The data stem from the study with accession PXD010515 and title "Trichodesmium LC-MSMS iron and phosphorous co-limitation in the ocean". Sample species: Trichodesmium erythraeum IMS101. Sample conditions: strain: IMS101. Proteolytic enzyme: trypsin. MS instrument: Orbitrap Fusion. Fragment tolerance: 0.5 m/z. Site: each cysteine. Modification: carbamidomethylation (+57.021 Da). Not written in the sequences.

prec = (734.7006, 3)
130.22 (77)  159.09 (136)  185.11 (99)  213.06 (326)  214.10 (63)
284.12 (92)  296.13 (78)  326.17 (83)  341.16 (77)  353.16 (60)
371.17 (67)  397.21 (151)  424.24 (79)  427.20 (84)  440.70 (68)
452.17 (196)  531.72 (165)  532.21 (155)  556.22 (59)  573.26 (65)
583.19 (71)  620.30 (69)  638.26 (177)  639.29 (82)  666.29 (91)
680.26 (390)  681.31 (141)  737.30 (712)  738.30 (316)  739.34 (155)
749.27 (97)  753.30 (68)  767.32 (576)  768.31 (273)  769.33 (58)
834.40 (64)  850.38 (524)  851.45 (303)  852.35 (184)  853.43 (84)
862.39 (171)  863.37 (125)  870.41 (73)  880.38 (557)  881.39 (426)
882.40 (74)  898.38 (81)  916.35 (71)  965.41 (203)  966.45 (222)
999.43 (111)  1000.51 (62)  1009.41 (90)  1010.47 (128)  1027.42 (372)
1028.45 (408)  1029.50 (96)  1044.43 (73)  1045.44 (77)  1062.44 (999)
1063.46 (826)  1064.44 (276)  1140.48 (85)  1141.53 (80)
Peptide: GHTGVWELFIPDIGPGESYK
Probability correct: 0.99
Molecular formula: C103H148N24O30
Calculated monoisotopic mass: 2201.0793 Da
Bond coverage: 15 of 19
From protein: 1,4-alpha-glucan branching enzyme GlgB (glgB, Q114I1)
Measured neutral mass: 2201.080 Da
Order not shown by the fragments: G1-T3, G16-E17, S18-Y19
Peak identities:
* 397.21 = y3
* 583.19 = y5
* 680.26 = y6
* 737.30 = y7
* 850.38 = y8
* 965.41 = y9
* 1062.44 = y10
* 531.72 = y10++
* 296.13 = b3
* 353.16 = b4
* 452.17 = b5
* 638.26 = b6
* 767.32 = b7
* 880.38 = b8
* 440.70 = b8++
* 1027.42 = b9
* 1140.48 = b10
* 1028.45 = b19++
* 1044.43 = y10-H2O
* 1045.44 = y10-NH3
* 620.30 = b6-H2O
* 749.27 = b7-H2O
* 862.39 = b8-H2O
* 1009.41 = b9-H2O
* 424.24 = a5
* 999.43 = a9
* 159.09 = imm. W
* 639.29 = b6 isotope
* 681.31 = y6 isotope
* 738.30 = y7 isotope
* 768.31 = b7 isotope
* 851.45 = y8 isotope
* 1063.46 = y10 isotope